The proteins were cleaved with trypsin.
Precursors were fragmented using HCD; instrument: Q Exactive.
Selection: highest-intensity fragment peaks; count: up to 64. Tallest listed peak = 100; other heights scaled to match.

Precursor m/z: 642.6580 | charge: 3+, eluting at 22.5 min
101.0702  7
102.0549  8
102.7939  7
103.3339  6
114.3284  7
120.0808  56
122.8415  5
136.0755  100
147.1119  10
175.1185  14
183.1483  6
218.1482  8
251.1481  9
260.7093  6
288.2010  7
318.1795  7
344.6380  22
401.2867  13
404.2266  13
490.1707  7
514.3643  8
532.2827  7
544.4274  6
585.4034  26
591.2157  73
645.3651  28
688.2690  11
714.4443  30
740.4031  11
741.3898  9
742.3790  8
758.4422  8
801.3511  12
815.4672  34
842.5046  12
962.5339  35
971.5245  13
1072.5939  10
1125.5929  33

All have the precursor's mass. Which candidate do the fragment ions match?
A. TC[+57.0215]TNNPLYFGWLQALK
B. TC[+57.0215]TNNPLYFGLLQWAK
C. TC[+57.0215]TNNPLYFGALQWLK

Answer: B, TC[+57.0215]TNNPLYFGLLQWAK. The b and y ions that match come to 8 for A, 12 for B and 8 for C.

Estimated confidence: almost certain, 99%
Marked peaks: 101.0702: immonium Q; 120.0808: immonium F; 136.0755: immonium Y; 147.1119: y1; 218.1482: y2; 318.1795: internal FGL; 404.2266: y3; 490.1707: internal C[+57.0215]TNN; 532.2827: y4; 591.2157: b5; 645.3651: y5; 688.2690: b6; 758.4422: y6; 801.3511: b7; 815.4672: y7; 962.5339: y8; 1125.5929: y9